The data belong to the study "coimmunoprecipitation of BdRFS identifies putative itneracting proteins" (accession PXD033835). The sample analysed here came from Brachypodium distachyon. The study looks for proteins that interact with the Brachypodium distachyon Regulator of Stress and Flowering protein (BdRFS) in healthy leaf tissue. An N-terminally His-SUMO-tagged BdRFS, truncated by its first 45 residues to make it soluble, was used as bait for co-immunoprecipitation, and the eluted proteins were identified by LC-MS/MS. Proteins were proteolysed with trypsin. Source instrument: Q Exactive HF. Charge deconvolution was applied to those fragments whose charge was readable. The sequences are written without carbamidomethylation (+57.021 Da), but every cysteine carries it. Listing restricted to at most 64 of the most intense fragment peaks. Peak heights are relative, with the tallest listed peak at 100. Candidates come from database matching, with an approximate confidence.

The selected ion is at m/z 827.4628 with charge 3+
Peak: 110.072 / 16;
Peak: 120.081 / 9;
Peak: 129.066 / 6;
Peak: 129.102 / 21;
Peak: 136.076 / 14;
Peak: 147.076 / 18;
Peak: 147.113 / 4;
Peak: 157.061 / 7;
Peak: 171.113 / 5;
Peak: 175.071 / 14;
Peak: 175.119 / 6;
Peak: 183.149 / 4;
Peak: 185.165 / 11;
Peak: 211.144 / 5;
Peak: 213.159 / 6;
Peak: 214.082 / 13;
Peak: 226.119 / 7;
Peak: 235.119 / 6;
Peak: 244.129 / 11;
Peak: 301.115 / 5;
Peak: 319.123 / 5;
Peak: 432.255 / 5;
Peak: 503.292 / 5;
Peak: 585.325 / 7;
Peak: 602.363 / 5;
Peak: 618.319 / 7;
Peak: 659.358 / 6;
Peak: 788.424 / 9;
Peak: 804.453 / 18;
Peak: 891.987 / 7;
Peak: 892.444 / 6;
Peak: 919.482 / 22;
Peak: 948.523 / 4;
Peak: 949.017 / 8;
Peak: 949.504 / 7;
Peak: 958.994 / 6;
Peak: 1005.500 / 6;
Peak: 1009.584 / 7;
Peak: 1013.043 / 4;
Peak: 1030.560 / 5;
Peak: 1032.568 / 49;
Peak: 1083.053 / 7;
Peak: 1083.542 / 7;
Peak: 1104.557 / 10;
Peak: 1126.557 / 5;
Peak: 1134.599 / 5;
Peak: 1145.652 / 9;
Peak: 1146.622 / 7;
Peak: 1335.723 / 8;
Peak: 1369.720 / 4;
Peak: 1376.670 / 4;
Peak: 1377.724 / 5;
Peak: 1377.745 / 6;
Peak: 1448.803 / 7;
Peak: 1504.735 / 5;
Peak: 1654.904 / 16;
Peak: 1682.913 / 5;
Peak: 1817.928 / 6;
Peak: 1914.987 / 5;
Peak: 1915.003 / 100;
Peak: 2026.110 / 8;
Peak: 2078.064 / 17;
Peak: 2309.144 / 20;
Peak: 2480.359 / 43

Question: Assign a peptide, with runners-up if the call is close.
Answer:
1. VLDKELTAAGISHIIDTTGISIGR - 99%

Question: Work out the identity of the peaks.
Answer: 110.072 immonium H, 175.119 y1, 185.165 a2, 213.159 b2, 226.119 internal-TAA-H2O, 244.129 internal-TAA, 432.255 y4, 585.325 b5, 602.363 y6, 659.358 b13-H2O(2+), 804.453 y8, 891.987 y18(2+), 919.482 y9, 948.523 y19(2+), 949.017 y19(2+)+i, 1013.043 y20(2+), 1032.568 y10, 1134.599 y22(2+), 1145.652 y11, 1335.723 b13, 1369.720 y13, 1448.803 b14, 2480.359 precursor

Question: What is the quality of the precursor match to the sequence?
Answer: The m/z should be 827.4621 in theory, so the error is +0.8 ppm.

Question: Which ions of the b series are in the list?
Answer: b2, b5, b13 and b14.

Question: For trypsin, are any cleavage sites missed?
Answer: 1 (after K4).